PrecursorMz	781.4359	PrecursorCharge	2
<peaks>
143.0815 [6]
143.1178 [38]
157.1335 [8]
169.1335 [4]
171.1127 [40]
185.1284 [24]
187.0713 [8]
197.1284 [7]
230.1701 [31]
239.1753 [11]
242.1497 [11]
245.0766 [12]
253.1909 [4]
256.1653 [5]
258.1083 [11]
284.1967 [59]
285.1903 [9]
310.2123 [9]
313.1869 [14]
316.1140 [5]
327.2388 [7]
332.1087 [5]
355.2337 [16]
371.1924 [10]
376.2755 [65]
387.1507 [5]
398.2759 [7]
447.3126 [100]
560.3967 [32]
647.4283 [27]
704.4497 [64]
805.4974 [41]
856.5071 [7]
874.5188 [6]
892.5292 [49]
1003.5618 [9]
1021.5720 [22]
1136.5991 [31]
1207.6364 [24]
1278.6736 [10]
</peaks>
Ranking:
  GILAADESTGSIAK(tmt) - 99%
Theoretical neutral mass: 1560.8562 Da | Precursor error: +0.7 ppm | Intensity explained: 90% | Cleavages seen: 12 of 13 | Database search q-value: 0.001 | Order not fixed by the main ion series: G1-I2
What each peak is: 376.2755 (y1); 447.3126 (y2); 560.3967 (y3); 647.4283 (y4); 704.4497 (y5); 805.4974 (y6); 892.5292 (y7); 1021.5720 (y8); 1136.5991 (y9); 1207.6364 (y10); 1278.6736 (y11); 171.1127 (b2); 284.1967 (b3); 355.2337 (b4); 874.5188 (y7-H2O); 1003.5618 (y8-H2O); 143.1178 (a2); 327.2388 (a4); 143.0815 (internal AA); 157.1335 (internal LA-CO); 185.1284 (internal LA); 187.0713 (internal AD); 245.0766 (internal DE); 256.1653 (internal LAA); 258.1083 (internal AAD); 316.1140 (internal ADE); 332.1087 (internal DES); 371.1924 (internal LAAD); 387.1507 (internal AADE); 230.1701 (cleaved tag)

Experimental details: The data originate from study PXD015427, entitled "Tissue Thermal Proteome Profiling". Sample: Rattus norvegicus. The enzyme used for digestion was trypsin. Instrument: Q Exactive; fragmentation: HCD.